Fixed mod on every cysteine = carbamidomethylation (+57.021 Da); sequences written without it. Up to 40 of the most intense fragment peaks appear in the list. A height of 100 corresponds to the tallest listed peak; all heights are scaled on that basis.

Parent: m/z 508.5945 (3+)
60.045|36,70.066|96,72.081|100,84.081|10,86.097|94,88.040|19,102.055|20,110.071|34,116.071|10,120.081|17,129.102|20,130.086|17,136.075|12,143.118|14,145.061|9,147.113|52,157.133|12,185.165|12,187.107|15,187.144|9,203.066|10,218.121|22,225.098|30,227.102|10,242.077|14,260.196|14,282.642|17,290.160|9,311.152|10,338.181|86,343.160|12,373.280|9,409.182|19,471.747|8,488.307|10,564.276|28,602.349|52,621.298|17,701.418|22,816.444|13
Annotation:
147.11 → y(1)
260.20 → y(2)
373.28 → y(3)
187.14 → y(3)++
488.31 → y(4)
602.35 → y(5)
701.42 → y(6)
816.44 → y(7)
225.10 → b(2)
338.18 → b(3)
218.12 → b(4)++
564.28 → b(5)
282.64 → b(5)++
621.30 → b(6)
311.15 → b(6)++
129.10 → y(1)-H2O
130.09 → y(1)-NH3
471.75 → y(9)-H2O++
145.06 → internal GS
203.07 → internal SD
227.10 → internal PE
343.16 → internal NDL
60.05 → immonium S
70.07 → immonium P
72.08 → immonium V
84.08 → immonium K-NH3
86.10 → immonium L/I
88.04 → immonium D
102.06 → immonium E
110.07 → immonium H
Peptide matches:
1. HSLPEGSDVNDLIK - 0.99
Formula: C65H106N18O24
Precursor mass error: -0.7 ppm
Share of listed intensity explained: 87%
Bond coverage: 12 of 13
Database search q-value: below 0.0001
Protein: Carbonic anhydrase (CNAG_05144, J9VPA7)
Protein's organism: Cryptococcus neoformans
Measured neutral mass: 1522.762 Da
Order not shown by the fragments: H1-S2

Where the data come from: The sample derives from Cryptococcus neoformans VNI. Cells were broken by bead beating in lysis buffer and the cytoplasmic extract was cleaned on a concentrator gel. Proteins were reduced, alkylated and digested in-gel with trypsin. Label-free nanoLC-MS/MS was run on an EASY-nLC1000 with a Q Exactive HF. Recorded for this sample: strain: clinical isolate 2807 (VNI); material: cytoplasmic protein extract of yeast cells; medium: minimal medium. Proteolytic enzyme: trypsin. The measurements were made on Q Exactive HF.